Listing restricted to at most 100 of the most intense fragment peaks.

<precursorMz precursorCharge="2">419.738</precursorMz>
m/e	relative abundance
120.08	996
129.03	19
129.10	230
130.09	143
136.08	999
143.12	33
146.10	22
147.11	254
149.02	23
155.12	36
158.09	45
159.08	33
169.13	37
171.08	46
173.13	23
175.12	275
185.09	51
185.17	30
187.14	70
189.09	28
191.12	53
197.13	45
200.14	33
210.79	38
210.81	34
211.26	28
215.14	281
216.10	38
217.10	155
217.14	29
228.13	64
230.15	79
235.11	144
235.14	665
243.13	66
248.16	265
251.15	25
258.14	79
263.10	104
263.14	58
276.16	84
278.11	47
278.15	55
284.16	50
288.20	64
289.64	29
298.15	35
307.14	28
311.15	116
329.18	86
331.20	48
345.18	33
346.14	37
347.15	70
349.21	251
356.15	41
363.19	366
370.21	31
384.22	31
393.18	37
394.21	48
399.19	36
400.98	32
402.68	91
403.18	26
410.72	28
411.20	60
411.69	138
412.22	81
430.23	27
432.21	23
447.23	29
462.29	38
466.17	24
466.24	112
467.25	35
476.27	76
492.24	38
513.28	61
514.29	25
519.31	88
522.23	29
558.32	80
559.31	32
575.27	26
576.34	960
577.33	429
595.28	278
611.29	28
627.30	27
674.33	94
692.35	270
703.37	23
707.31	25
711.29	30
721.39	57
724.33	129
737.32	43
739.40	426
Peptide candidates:
* VYGGLTTK (99%)
Theoretical neutral mass: 837.4596 Da
Explained intensity: 43%
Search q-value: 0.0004
Order taken from the database: none
Interpreted peaks:
147.11 y1
248.16 y2
349.21 y3
462.29 y4
519.31 y5
576.34 y6
739.40 y7
370.21 y7²⁺
263.14 b2
129.10 y1-H2O
130.09 y1-NH3
230.15 y2-H2O
331.20 y3-H2O
558.32 y6-H2O
559.31 y6-NH3
721.39 y7-H2O
235.14 a2
228.13 int. GGL
278.11 int. YGG
329.18 int. GGLT
136.08 imm(Y)

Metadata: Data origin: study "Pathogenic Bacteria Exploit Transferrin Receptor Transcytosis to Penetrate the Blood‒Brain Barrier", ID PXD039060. The sample comes from Homo sapiens. Recorded for this sample: strain: HBMEC (human brain microvascular endothelial cells). Protein digestion was performed with trypsin. Recorded with HCD fragmentation (instrument: Q Exactive HF).